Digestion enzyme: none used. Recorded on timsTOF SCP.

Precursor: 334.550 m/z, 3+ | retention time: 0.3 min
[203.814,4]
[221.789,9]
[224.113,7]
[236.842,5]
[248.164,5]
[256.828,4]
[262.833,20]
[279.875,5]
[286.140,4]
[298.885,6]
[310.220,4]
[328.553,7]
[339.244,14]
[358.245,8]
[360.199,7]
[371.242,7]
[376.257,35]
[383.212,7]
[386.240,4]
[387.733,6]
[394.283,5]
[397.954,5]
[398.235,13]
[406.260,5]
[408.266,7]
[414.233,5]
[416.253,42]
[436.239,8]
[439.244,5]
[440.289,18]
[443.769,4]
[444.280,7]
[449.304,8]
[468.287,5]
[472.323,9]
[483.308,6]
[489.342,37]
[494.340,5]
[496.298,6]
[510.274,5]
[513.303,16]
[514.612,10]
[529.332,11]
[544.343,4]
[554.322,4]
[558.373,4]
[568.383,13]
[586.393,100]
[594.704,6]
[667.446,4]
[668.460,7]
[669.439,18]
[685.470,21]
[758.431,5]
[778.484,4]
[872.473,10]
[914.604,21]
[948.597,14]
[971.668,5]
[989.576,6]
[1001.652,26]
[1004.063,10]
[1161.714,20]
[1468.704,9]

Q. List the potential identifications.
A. STKVPLKTK
Probability: 99%
Not ruled out: none

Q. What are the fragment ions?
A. y5 = 586.393, b4 = 416.253, y4 = 489.342, y3 = 376.257, parent = 1001.652, y8 = 914.604, y6 = 685.470, internal PLKT = 440.289, b5 = 513.303, internal PLK = 339.244, b4-H2O = 398.235, y5-H2O = 568.383, y4-NH3 = 472.323, y8-NH3++ = 449.304, y3-H2O = 358.245, parent-H2O+++ = 328.553, y2 = 248.164, y6-H2O = 667.446

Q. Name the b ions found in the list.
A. b4 and b5.

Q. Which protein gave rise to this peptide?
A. SH3 domain-containing protein 19 (SH3D19, Q5HYK7), residues 640 to 648.